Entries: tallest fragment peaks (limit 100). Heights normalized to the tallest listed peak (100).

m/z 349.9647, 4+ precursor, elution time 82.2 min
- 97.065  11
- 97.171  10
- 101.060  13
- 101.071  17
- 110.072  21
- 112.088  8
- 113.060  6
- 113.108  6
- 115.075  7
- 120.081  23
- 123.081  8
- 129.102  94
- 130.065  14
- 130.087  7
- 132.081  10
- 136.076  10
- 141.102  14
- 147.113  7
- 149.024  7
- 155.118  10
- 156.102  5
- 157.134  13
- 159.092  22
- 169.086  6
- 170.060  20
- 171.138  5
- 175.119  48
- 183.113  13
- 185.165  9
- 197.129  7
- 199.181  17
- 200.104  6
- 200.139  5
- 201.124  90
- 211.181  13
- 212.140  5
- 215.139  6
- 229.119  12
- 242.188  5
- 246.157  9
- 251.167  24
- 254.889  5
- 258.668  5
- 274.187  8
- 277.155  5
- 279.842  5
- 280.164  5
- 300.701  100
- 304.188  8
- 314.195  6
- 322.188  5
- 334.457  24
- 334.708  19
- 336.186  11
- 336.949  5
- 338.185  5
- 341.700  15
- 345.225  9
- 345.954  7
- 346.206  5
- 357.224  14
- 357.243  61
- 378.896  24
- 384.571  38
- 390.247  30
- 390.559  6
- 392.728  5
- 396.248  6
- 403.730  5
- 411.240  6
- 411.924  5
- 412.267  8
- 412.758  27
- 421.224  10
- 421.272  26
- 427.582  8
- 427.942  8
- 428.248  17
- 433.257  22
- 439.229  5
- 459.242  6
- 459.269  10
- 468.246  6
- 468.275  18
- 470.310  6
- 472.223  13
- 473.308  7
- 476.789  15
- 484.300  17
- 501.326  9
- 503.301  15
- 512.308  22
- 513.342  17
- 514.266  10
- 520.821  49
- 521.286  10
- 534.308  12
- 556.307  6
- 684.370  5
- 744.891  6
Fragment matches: 175.119 y1, 501.326 y4, 251.167 y4²⁺, 300.701 y5²⁺, 357.243 y6²⁺, 421.272 y7²⁺, 520.821 y9²⁺, 390.247 y10³⁺, 427.942 y11³⁺, 229.119 b2, 428.248 b4, 556.307 b5, 684.370 b6, 314.195 y2-NH3, 484.300 y4-NH3, 412.758 y7-NH3²⁺, 476.789 y8-NH3²⁺, 512.308 y9-NH3²⁺, 201.124 a2, 101.071 imm Q, 112.088 imm R-NH3
Possible identities:
1) DLKAQQLVAVRR [0.99]
Modifications: none | Precursor error: -1.0 ppm | Intensity explained: 40% | Cleavages seen: 9 of 11 | Measured neutral mass: 1395.830 Da

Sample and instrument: The origin of the sample is Drosophila melanogaster. The digest was prepared with trypsin. Recorded with HCD fragmentation (instrument: Q Exactive Plus).